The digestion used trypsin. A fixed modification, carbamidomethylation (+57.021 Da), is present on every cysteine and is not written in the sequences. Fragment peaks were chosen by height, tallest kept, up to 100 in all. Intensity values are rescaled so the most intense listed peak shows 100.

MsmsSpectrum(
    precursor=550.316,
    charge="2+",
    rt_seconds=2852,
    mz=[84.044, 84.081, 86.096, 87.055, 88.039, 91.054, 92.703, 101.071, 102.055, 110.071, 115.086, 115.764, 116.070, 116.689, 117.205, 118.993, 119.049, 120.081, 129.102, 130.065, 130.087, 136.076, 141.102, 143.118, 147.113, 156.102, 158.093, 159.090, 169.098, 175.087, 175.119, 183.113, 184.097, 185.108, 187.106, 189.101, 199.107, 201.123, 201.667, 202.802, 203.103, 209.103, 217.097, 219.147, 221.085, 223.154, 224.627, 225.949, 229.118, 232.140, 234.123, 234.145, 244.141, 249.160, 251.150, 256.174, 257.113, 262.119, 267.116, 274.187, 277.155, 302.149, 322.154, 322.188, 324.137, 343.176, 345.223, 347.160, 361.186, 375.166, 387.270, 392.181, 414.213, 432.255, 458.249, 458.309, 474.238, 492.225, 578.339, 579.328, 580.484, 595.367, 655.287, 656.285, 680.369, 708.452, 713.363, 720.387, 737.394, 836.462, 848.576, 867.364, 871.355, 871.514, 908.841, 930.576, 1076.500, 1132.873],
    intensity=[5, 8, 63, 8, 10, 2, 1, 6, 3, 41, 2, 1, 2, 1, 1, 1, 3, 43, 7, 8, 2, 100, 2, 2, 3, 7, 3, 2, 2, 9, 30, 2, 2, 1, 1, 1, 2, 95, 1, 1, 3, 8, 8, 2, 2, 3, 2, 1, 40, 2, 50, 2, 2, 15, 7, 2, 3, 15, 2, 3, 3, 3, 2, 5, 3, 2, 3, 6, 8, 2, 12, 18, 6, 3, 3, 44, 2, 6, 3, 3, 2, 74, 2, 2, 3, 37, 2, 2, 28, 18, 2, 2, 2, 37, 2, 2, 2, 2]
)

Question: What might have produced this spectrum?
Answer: DIYLHALVR
Match probability: 99%

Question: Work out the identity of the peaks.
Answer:
- 175.119: y1
- 274.187: y2
- 387.270: y3
- 458.309: y4
- 595.367: y5
- 708.452: y6
- 871.514: y7
- 229.118: b2
- 392.181: b3
- 713.363: b6
- 158.093: y1-NH3
- 578.339: y5-NH3
- 88.039: a1
- 201.123: a2
- 209.103: internal HA
- 223.154: internal LH-CO
- 249.160: internal IY-CO
- 251.150: internal LH
- 277.155: internal IY
- 322.188: internal LHA
- 414.213: internal YLH
- 86.096: immonium L/I
- 110.071: immonium H
- 136.076: immonium Y
Probable co-eluting peptide: NFVGTFSVAR [z=2] - b2 262.119, y3 345.223, b3 361.186, y4 432.255, y5 579.328, y6 680.369, y7 737.394, y8 836.462